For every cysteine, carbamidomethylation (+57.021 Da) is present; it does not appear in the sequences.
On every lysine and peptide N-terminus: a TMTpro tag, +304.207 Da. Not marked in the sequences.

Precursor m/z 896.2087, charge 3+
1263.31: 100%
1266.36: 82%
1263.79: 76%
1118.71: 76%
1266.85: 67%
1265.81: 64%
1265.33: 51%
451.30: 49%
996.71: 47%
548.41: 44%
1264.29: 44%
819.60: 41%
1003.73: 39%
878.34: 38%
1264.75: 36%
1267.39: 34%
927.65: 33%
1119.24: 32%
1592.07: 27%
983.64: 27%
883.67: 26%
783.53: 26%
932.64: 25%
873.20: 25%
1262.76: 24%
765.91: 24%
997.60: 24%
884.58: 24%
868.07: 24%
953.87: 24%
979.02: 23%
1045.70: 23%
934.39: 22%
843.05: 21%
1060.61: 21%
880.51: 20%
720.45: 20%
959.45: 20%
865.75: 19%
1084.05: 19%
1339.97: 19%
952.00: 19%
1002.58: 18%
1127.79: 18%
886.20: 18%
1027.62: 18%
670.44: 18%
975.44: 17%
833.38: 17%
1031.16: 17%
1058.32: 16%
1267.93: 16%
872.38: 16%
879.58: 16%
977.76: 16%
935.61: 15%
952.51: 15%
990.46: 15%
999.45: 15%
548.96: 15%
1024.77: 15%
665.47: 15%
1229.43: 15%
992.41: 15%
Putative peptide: QSISVLAGSTVEDVLKK
How sure: confident, 99%
Monoisotopic mass: 2685.6098 Da
Error: -2.1 ppm
Intensity explained: 33%
Bond coverage: 13 of 16
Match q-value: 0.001
Order taken from the database: S9-V11, E12-D13
Peaks accounted for: 451.30 -> y1 | 883.67 -> y2 | 996.71 -> y3 | 548.41 -> y4++ | 1339.97 -> y6 | 670.44 -> y6++ | 878.34 -> y11++ | 1027.62 -> y14++ | 1084.05 -> y15++ | 1127.79 -> y16++ | 720.45 -> b4 | 819.60 -> b5 | 932.64 -> b6 | 1003.73 -> b7 | 1060.61 -> b8 | 1592.07 -> b13 | 1118.71 -> b16++ | 865.75 -> y2-H2O | 665.47 -> b11-H2O++ | 997.60 -> y3 13C

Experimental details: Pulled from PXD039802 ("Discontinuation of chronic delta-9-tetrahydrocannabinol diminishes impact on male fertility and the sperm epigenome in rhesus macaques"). The sample analysed here came from Macaca mulatta. Conditions of this sample: run type: fraction series; material: seminal fluid; mixed conditions: pre-THC, moderate THC, heavy THC and post-discontinuation samples plus pooled reference. The protease here was trypsin. Which instrument? Orbitrap Fusion. Expect fragment mass errors of up to 0.5 m/z.